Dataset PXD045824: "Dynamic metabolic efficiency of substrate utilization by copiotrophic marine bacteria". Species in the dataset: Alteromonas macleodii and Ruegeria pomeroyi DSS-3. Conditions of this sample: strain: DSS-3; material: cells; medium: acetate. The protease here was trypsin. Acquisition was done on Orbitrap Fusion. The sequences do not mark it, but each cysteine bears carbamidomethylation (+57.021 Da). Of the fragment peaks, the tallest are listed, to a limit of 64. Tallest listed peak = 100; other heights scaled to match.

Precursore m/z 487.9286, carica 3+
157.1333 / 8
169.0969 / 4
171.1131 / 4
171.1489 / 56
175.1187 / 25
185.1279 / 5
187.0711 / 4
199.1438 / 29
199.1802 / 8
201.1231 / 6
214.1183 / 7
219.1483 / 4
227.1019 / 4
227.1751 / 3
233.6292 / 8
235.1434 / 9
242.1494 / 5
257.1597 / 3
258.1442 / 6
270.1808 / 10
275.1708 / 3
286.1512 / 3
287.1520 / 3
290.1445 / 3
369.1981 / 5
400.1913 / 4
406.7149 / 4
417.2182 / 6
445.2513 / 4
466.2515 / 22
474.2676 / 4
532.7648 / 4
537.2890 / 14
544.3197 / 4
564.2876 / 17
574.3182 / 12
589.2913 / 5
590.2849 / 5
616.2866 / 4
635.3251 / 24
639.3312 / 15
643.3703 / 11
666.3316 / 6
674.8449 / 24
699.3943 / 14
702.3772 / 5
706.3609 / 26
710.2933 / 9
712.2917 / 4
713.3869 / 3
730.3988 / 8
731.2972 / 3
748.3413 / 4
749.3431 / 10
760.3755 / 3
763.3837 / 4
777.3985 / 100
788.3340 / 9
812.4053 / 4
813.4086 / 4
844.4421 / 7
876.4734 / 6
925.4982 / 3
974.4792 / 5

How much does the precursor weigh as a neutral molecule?
From (m/z − 1.00728) × 3 we get 1460.764 Da.

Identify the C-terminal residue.
Arginine (R).

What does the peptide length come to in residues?
The peptide is 13 residues long.

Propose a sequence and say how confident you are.
- IAFRPNPEAPGHR - secure

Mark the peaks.
175.1187 = y1, 635.3251 = b12-H2O²⁺, 674.8449 = y12²⁺, 466.2515 = y4, 639.3312 = y11²⁺, 537.2890 = y5, 699.3943 = b6, 157.1333 = a2, 233.6292 = y4²⁺, 666.3316 = y6, 185.1279 = b2, 974.4792 = y9, 369.1981 = y3, 763.3837 = y7

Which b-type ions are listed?
b2 and b6.

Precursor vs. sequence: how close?
With a calculated m/z of 487.9285, the error comes to +0.2 ppm.